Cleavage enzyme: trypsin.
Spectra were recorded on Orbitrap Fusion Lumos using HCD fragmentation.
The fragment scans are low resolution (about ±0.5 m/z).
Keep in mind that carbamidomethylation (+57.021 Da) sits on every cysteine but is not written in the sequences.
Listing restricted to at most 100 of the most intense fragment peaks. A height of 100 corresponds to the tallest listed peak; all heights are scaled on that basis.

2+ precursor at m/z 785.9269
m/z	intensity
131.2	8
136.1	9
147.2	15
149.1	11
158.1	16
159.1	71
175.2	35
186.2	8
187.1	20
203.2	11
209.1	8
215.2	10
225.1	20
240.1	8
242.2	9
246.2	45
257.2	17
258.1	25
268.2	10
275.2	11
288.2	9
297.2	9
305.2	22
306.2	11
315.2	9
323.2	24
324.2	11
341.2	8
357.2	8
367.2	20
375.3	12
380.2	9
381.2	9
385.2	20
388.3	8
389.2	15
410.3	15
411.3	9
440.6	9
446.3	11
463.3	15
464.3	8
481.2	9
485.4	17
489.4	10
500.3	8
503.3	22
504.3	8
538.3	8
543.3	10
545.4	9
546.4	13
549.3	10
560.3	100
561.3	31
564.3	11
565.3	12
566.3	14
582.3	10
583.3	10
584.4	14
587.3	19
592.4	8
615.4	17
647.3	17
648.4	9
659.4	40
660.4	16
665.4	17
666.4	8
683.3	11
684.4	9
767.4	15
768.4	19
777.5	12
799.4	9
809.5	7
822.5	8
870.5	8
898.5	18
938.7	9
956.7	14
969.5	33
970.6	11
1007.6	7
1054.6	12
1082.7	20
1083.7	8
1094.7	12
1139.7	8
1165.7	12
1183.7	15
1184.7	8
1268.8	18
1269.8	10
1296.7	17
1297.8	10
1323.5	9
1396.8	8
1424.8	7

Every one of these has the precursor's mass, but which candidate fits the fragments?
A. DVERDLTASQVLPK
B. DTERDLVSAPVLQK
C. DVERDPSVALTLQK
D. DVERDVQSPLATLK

The answer is DVERDPSVALTLQK, option C. The matched b and y ions number 8 for A, 9 for B, 18 for C and 8 for D.

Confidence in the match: secure, 99%
Marked peaks:
mz,ion
147.2,y1
275.2,y2
388.3,y3
489.4,y4
956.7,y9
215.2,b2
500.3,b4
615.4,b5
799.4,b7
898.5,b8
969.5,b9
1082.7,b10
1183.7,b11
1296.7,b12
1424.8,b13
257.2,y2-H2O
938.7,y9-H2O
1165.7,b11-H2O
187.1,a2
587.3,a5
870.5,a8
1396.8,a13
1054.6,y10-NH3 or a10
970.6,b9 isotope
1083.7,b10 isotope
1184.7,b11 isotope
1297.8,b12 isotope